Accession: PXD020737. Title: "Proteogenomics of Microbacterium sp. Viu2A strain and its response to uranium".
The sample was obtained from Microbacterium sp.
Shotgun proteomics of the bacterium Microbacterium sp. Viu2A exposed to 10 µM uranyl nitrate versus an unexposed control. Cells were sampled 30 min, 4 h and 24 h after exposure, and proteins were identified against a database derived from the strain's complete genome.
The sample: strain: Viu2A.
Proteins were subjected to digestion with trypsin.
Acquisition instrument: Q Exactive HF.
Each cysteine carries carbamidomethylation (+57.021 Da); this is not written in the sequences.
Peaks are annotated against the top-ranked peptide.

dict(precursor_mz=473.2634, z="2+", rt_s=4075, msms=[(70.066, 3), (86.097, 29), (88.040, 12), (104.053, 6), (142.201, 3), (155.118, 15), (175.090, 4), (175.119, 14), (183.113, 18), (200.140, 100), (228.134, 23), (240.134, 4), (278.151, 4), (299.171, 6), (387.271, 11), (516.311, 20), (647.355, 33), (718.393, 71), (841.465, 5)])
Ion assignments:
- 175.119: y1 +R
- 387.271: y3 +LV
- 516.311: y4 +E
- 647.355: y5 +M
- 718.393: y6 +A
- 228.134: b2 +NL
- 299.171: b3 +A
- 200.140: a2
- 86.097: Imm-L/I
- 104.053: Imm-M
Best match: NLAMELVR [0.99]
Mods: none; Intensity explained: 82%; Bonds covered: 5 of 7; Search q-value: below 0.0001; Neutral mass: 944.512 Da